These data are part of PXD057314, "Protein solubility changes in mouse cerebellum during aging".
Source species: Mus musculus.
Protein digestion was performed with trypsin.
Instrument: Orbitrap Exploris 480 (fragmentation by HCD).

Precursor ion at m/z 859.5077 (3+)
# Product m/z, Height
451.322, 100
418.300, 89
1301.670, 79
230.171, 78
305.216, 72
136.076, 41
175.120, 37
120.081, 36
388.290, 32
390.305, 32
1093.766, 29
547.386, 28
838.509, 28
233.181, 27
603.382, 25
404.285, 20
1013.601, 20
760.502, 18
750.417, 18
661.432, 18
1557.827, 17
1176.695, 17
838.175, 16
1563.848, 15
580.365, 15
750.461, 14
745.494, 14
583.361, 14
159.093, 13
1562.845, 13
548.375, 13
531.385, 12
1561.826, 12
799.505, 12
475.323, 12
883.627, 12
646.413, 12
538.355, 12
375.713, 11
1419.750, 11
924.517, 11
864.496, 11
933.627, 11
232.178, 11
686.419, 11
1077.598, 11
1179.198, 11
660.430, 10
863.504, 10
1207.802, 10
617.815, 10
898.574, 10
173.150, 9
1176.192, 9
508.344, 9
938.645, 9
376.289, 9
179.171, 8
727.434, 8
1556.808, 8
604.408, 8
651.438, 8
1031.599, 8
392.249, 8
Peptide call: [+304.2071]-LGQM[+15.9949]IVDYENPLK[+304.2071]K[+304.2071]
Match confidence: confident
PTMs: a TMTpro tag on the N-terminus, oxidation on M4, a TMTpro tag on K13 and a TMTpro tag on K14
Mass error: +5.7 ppm
Explained intensity: 47%
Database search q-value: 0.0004
Organism: Mus musculus
Measured neutral mass: 2575.501 Da
Peak annotations:
136.076	Y immonium
305.216	tag ion
390.305	a1
418.300	b1
451.322	y1
475.323	b2
547.386	y4++
603.382	b3
604.408	y5++
686.419	b4-CH4SO
750.417	b4
750.461	y7++
799.505	b5-CH4SO
838.175	precursor-CH4SO+++
838.509	precursor-CH4SO+++ isotope
863.504	b5
883.627	y2
898.574	b6-CH4SO
1013.601	b7-CH4SO
1077.598	b7
1093.766	y4
1207.802	y5
1419.750	b10-CH4SO